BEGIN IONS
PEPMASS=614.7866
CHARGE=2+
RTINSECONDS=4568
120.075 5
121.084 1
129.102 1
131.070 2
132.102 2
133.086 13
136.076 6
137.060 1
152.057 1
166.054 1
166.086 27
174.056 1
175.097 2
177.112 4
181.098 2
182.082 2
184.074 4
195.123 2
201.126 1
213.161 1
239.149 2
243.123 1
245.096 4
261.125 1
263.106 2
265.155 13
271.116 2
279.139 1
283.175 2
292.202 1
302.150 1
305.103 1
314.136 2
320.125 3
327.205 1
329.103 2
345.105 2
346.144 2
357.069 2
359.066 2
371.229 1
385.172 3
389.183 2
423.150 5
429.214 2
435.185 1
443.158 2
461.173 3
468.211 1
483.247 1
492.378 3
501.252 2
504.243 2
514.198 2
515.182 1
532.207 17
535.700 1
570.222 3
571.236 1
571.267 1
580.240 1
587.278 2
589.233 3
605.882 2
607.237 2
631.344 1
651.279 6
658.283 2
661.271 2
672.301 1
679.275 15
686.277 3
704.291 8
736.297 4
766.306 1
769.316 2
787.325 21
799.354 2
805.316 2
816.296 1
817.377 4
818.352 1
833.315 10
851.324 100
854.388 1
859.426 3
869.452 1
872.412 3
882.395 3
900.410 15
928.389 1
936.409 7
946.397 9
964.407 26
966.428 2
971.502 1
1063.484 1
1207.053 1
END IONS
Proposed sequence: M(ox)PTDAFGDIVF (high)
Elemental formula: C56H81N11O18S
Monoisotopic mass: 1227.5482 Da
Matched intensity: 66%
Bond coverage: 9 of 10
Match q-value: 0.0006
Order not shown by the fragments: M1-P2
Fragment ions:
166.086: y1
181.098: b2-CH4SO
213.161: int. IV
245.096: b2
265.155: y2
314.136: int. PTD
320.125: int. FGD
346.144: b3
385.172: int. PTDA
435.185: int. TDAF
443.158: b4-H2O
461.173: b4
468.211: b5-CH4SO
514.198: b5-H2O
532.207: b5
651.279: a6
661.271: b6-H2O
672.301: b7-CH4SO
679.275: b6
736.297: b7
787.325: b8-CH4SO
833.315: b8-H2O
851.324: b8
900.410: b9-CH4SO
936.409: a9
946.397: b9-H2O
964.407: b9
1063.484: b10

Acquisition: Sample origin: Homo sapiens. Sample conditions: strain: C1R.B*35:01; material: B-lymphoblastoid cells; genotype: transfected with HLA-B*35:01; treatment: uninfected; extract: HLA class I peptides immunopurified with W6/32 antibody; fraction: pool 3. Keep in mind that nobody digested this sample with a protease before measuring it. Instrument = Q Exactive.